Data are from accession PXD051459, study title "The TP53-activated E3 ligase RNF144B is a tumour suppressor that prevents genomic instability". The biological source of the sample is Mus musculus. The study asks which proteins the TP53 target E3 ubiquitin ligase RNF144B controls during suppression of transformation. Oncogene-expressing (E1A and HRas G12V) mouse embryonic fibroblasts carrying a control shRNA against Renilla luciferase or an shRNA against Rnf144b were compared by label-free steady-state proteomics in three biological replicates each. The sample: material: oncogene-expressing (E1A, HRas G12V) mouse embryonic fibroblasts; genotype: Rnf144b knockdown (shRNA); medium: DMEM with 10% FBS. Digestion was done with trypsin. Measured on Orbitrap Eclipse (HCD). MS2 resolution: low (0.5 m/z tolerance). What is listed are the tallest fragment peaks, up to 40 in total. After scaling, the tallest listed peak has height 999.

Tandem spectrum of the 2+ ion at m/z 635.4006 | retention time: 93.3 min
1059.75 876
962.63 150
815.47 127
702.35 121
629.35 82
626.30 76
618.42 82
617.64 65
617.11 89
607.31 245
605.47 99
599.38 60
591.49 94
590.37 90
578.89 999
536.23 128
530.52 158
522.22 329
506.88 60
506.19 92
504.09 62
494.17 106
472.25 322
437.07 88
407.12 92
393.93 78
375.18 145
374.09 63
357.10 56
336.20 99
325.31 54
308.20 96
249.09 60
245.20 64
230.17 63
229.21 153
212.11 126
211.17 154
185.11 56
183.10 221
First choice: LPPFLTISLLR - 99%
PTMs: none; Elemental formula: C62H104N14O14; Theoretical neutral mass: 1268.7856 Da; Mass error: +0.8 ppm; Protein match: Ubiquitin carboxyl-terminal hydrolase 40 (Usp40, Q8BWR4); Neutral mass: 1268.787 Da
Peak identities:
ion	m/z
a2+	183.10
b2+	211.17
b3+	308.20
y9++	530.52
y10++	578.89
precursor-H2O++	626.30
y6+	702.35
y7+	815.47
y8+	962.63
y9+	1059.75